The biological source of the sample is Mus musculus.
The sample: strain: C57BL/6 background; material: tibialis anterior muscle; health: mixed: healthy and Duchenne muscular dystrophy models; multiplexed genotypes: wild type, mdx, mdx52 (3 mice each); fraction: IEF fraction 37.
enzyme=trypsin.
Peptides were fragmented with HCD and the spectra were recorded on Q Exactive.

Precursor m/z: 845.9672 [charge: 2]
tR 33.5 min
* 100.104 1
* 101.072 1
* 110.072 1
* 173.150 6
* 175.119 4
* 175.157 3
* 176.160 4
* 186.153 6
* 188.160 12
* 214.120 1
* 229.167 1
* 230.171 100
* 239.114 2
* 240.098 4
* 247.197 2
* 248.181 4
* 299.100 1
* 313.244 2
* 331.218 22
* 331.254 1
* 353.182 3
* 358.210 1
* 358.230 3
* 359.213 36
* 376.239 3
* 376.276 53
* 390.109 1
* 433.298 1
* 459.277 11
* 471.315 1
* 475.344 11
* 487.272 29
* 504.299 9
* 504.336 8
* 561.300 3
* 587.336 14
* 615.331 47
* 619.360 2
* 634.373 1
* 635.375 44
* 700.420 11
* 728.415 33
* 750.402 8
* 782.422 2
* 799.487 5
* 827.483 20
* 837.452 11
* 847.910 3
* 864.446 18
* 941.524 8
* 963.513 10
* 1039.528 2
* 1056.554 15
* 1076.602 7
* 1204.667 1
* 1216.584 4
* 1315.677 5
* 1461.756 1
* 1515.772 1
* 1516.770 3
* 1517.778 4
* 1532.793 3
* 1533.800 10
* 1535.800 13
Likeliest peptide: (tmt)-EQQLVNDC(cam)VK(tmt)
Confidence: high
Monoisotopic mass: 1689.9126 Da | Cleavages seen: 9 of 9 | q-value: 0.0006 | Neutral mass: 1689.920 Da
Annotation: 230.171: tag ion, 376.276: y1, 615.331: b3, 635.375: y3, 359.213: b1, 728.415: b4, 487.272: b2, 331.218: a1, 827.483: b5, 864.446: y5, 1056.554: b7, 587.336: a3, 475.344: y2, 837.452: prec-17^2+, 700.420: a4, 459.277: a2, 963.513: y6, 750.402: y4, 941.524: b6, 1076.602: y7, 799.487: a5, 1216.584: b8, 1039.528: b7-17, 390.109: internal NDC(cam), 101.072: imm Q, 214.120: internal VN, 1204.667: y8